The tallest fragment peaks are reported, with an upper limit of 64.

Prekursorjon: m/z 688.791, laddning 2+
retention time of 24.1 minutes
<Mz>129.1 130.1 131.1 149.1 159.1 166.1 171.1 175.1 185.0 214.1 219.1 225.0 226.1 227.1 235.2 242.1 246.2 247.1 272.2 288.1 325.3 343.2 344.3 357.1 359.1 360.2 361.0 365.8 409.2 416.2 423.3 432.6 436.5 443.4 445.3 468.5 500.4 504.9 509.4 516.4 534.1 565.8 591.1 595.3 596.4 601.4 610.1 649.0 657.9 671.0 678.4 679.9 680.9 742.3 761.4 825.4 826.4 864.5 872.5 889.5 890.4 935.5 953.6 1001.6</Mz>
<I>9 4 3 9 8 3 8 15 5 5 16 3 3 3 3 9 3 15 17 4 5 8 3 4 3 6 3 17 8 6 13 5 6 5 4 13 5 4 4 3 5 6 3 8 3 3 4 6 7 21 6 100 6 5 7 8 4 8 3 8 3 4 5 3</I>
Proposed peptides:
1. DMLQM(ox)M(ox)GEHPR (99%)
PTMs: oxidation on M5 and oxidation on M6
Bond coverage: 8 of 10
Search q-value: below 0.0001
Neutral mass: 1375.567 Da
Residues whose order the peaks leave open: D1-M2, G7-E8
Peak identities:
175.1: y1
272.2: y2
409.2: y3
595.3: y5
742.3: y6
889.5: y7
247.1: b2
360.2: b3
219.1: a2
679.9: prec-H2O²⁺
596.4: y5 isotope
890.4: y7 isotope

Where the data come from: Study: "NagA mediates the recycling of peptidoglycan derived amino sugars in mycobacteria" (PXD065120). Organism of origin: Mycolicibacterium smegmatis. Experimental condition: material: whole cells; medium: Middlebrook 7H9; time: mid-exponential phase (OD600 0.8); genotype: wild type. Digestion protease: trypsin. Acquisition instrument: Orbitrap Fusion. Low-resolution MS/MS; allow 0.5 m/z on fragment masses.